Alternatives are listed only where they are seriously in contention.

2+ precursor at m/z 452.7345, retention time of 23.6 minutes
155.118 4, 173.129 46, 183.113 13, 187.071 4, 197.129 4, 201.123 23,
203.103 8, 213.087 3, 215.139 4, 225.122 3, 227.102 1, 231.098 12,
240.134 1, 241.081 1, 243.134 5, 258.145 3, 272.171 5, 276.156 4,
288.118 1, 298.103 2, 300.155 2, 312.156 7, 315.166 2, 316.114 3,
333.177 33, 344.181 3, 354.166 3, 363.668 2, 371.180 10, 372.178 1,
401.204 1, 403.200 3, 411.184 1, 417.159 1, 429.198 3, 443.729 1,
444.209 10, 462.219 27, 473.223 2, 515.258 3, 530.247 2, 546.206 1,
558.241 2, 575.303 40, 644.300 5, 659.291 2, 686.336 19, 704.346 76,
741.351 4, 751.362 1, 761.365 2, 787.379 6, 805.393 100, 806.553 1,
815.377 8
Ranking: {"VTEIEGEK": "almost certain, 99%"}
Modified residues: none
Formula: C38H65N9O16
Theoretical neutral mass: 903.4549 Da
Share of listed intensity explained: 88%
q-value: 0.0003
Order taken from the database: E7-K8
Peak assignments: y2 = 276.156 | y3 = 333.177 | y4 = 462.219 | y5 = 575.303 | y6 = 704.346 | y7 = 805.393 | y7^2 = 403.200 | b2 = 201.123 | y2-H2O = 258.145 | y3-H2O = 315.166 | y4-H2O = 444.209 | y6-H2O = 686.336 | y7-H2O = 787.379 | b2-H2O = 183.113 | b3-H2O = 312.156 | a2 = 173.129 | parent-H2O^2 = 443.729 | internal EG = 187.071 | internal TE-CO = 203.103 | internal TE-H2O = 213.087 | internal EI-CO = 215.139 | internal EI-H2O = 225.122 | internal TE = 231.098 | internal EI = 243.134 | internal EGE-H2O = 298.103 | internal IEG = 300.155 | internal EGE = 316.114 | internal TEI = 344.181 | internal EIE-H2O = 354.166 | internal EIE = 372.178 | internal EIEG = 429.198 | internal TEIE = 473.223

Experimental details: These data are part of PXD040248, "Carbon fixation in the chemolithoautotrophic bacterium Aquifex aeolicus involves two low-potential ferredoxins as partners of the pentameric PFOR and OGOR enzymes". Species of origin: Aquifex aeolicus. The protease used was trypsin. Instrument: Q Exactive (fragmentation by HCD).